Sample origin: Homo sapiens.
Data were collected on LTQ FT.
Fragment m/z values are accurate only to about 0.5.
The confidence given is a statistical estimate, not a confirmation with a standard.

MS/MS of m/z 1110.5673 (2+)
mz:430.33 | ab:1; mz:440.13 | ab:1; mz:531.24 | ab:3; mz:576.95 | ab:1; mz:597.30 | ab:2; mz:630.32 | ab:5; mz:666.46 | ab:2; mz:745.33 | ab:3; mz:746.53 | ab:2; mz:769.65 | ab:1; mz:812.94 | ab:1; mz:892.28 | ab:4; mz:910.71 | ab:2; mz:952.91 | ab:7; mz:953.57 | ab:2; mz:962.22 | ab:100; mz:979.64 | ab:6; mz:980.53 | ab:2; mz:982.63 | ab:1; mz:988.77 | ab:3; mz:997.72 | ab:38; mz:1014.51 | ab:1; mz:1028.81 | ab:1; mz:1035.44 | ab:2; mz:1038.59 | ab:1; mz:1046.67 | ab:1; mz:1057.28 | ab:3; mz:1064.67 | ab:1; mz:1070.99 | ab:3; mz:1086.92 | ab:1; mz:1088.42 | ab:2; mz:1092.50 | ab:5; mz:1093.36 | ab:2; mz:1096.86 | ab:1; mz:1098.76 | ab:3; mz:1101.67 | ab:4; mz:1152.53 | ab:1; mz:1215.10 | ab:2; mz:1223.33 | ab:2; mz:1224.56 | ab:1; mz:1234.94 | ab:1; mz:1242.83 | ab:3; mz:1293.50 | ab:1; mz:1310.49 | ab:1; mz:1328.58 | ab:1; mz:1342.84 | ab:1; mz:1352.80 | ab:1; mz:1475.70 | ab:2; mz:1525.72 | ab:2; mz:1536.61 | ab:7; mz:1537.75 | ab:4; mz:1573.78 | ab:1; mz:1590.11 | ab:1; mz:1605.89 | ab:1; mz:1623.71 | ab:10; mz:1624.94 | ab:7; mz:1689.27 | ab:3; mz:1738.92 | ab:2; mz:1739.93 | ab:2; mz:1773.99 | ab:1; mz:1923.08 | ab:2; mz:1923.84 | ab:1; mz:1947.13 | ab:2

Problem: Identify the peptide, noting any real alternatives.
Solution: LLAPSDSP(ox)EW(ox)LSFDVTGVVR
Assignment confidence: 0.95

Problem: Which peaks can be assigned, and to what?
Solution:
- y5, 531.24
- y6, 630.32
- y7, 745.33
- y8, 892.28
- y10, 1092.50
- y13, 1536.61
- y14, 1623.71
- y17++, 962.22
- y18++, 997.72
- b12, 1328.58
- y17-H2O++, 952.91
- precursor-H2O++, 1101.67
- y10 isotope, 1093.36
- y13 isotope, 1537.75

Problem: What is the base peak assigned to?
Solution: m/z 962.22 corresponds to y17++, i.e. the last 17 residues (PSDSPEWLSFDVTGVVR), charge 2+.